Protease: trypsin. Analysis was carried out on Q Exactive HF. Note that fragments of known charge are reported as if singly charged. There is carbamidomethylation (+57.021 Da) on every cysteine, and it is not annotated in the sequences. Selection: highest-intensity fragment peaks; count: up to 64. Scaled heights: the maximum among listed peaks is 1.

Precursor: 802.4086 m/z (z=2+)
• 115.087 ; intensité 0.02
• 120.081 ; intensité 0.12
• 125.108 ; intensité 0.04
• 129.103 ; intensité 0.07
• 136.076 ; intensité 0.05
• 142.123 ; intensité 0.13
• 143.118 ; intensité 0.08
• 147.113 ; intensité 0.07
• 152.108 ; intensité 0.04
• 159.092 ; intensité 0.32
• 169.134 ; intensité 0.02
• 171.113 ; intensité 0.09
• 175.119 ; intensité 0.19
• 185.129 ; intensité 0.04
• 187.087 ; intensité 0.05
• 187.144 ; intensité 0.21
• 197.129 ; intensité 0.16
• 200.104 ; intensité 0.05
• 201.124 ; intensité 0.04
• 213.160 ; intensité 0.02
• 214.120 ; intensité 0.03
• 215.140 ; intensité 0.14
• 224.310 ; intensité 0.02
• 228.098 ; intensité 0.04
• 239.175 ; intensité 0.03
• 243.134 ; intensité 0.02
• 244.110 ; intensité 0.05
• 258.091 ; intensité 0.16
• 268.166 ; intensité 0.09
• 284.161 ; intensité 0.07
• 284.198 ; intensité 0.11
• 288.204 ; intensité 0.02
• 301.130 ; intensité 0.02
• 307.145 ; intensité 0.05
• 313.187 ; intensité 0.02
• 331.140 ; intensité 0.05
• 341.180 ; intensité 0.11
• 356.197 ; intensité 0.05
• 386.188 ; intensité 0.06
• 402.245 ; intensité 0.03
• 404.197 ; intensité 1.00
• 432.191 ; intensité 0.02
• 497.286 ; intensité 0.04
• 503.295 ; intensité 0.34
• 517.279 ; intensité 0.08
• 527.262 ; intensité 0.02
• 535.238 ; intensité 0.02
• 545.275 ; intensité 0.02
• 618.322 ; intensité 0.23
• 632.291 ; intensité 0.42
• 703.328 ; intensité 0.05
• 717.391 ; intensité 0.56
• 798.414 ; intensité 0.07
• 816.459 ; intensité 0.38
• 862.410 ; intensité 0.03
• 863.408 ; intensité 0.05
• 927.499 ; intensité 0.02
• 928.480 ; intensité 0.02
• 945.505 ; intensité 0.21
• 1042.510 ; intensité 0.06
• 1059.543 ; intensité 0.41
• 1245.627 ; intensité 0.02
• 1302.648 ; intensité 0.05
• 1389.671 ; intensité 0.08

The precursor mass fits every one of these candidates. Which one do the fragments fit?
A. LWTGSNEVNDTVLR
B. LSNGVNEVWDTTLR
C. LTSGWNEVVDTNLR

C: LTSGWNEVVDTNLR. Matched b and y ions per candidate: 7 for A, 3 for B and 14 for C.

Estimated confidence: 99%
Ions assigned:
- 159.09: imm. W
- 175.12: y1
- 187.14: a2
- 197.13: b2-H2O
- 215.14: b2
- 244.11: internal GW
- 284.16: b3-H2O
- 288.20: y2
- 301.13: internal WN
- 331.14: internal SGW
- 341.18: b4-H2O
- 402.25: y3
- 432.19: internal TSGW
- 503.30: y4
- 517.28: a5
- 527.26: b5-H2O
- 545.28: b5
- 618.32: y5
- 717.39: y6
- 816.46: y7
- 927.50: y8-H2O
- 928.48: y8-NH3
- 945.51: y8
- 1042.51: y9-NH3
- 1059.54: y9
- 1245.63: y10
- 1302.65: y11
- 1389.67: y12